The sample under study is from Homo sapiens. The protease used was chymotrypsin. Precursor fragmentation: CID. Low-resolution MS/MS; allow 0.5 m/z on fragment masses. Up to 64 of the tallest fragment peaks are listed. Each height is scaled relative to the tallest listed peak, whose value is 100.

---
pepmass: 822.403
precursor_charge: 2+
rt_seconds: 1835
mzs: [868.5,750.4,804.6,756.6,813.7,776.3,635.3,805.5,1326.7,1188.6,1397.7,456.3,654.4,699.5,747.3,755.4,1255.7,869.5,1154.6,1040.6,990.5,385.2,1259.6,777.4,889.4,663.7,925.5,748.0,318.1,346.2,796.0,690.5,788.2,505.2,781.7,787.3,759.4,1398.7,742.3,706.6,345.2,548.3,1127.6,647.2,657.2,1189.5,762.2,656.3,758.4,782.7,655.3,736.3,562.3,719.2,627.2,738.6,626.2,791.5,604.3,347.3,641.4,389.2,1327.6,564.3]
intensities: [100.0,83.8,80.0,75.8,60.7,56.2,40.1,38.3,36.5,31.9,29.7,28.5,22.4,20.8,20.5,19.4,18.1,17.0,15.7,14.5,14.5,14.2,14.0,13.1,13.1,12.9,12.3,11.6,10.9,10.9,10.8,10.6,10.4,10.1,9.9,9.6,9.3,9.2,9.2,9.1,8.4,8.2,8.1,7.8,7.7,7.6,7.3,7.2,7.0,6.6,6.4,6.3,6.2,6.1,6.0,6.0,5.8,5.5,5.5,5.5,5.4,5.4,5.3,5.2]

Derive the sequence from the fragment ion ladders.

The precursor ion at m/z 822.403 carries charge 2+, so its neutral mass is 1642.791 Da.

y series from the C-terminal end, starting value H2O + H+ (19.018):
y(n) 318.1: +299.1 = a gap that fits L/I + W (order open)
y(n) 389.2: +71.1 = A
y(n) 604.3: +215.1 = a gap that fits K/Q + S, or N + T (order open)
y(n) 719.2: +114.9 = D
y(n) 776.3: +57.1 = G
y(n) 889.4: +113.1 = L/I
y(n) 990.5: +101.1 = T
y(n) 1188.6: +198.1 = a gap that fits P + T, or V + V (order open)
y(n) 1259.6: +71.0 = A
From: last y ion; to: whole peptide (MH+); difference: 384.2 = an unassigned stretch

b series from the N-terminal end, starting value H+ (1.007):
b(n) 385.2: +384.2 = an unassigned stretch
b(n) 456.3: +71.1 = A
b(n) 654.4: +198.1 = a gap that fits P + T, or V + V (order open)
b(n) 755.4: +101.0 = T
b(n) 868.5: +113.1 = L/I
b(n) 925.5: +57.0 = G
b(n) 1040.6: +115.1 = D
b(n) 1154.6: +114.0 = N
b(n) 1255.7: +101.1 = T
b(n) 1326.7: +71.0 = A
b(n) 1397.7: +71.0 = A
Step from the last b ion to MH+ less water: 228.1 = a gap that fits D + L/I, or E + V, or M + P, or N + N (order open)

Together the steps give {384.2}A{198.1}TLGDNTAA{228.1}, with each open stretch written as its mass. Each L may be isoleucine.

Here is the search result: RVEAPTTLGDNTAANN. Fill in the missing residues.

RVE accounts for the 384.2 gap (calc. 384.212).
PT accounts for the 198.1 gap (calc. 198.100).
NN accounts for the 228.1 gap (calc. 228.086).
The whole peptide comes to 1642.791 Da, against 1642.791 measured.

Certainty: 0.99
Assigned peaks: 868.5 = b_8 | 756.6 = b_15²⁺ | 813.7 = precursor-H2O²⁺ | 776.3 = y_8 | 1326.7 = b_13 | 1188.6 = y_12 | 1397.7 = b_14 | 456.3 = b_4 | 654.4 = b_6 | 699.5 = b_14²⁺ | 755.4 = b_7 | 1255.7 = b_12 | 869.5 = b_8 13C | 1154.6 = b_11 | 1040.6 = b_10 | 990.5 = y_10 | 385.2 = b_3 | 1259.6 = y_13 | 777.4 = y_8 13C | 889.4 = y_9 | 925.5 = b_9 | 318.1 = y_3 | 759.4 = y_8-NH3 | 1398.7 = b_14 13C | 1189.5 = y_12 13C | 758.4 = y_8-H2O | 655.3 = b_6 13C | 719.2 = y_7 | 604.3 = y_6 | 389.2 = y_4 | 1327.6 = b_13 13C